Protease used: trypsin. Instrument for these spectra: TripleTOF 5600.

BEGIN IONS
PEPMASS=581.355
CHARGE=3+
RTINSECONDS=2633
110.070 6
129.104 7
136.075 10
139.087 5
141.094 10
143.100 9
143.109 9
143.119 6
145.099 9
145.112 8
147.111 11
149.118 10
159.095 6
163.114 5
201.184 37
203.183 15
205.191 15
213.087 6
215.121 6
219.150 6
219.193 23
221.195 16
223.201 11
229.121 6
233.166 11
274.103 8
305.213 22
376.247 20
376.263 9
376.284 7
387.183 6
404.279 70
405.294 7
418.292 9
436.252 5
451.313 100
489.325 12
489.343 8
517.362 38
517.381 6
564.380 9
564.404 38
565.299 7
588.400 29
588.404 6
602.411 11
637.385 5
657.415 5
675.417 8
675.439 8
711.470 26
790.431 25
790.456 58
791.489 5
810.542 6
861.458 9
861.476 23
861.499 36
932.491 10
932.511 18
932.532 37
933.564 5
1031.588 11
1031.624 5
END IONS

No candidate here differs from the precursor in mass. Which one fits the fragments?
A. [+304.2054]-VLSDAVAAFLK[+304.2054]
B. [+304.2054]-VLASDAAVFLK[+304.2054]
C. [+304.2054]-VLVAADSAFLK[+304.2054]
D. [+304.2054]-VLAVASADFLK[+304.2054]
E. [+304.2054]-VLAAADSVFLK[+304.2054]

Choice B, [+304.2054]-VLASDAAVFLK[+304.2054]. Matched b and y ions by option: 7 for A, 12 for B, 6 for C, 7 for D and 9 for E.

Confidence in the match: 0.99
Labelled peaks:
internal-ASD 274.103
cleaved tag 305.213
a1 376.284
b1 404.279
y1 451.313
b2 517.362
y2 564.404
b3 588.404
b4-18 657.415
b4 675.439
y3 711.470
b5 790.456
y4 810.542
b6 861.499
b7 932.532
b8 1031.588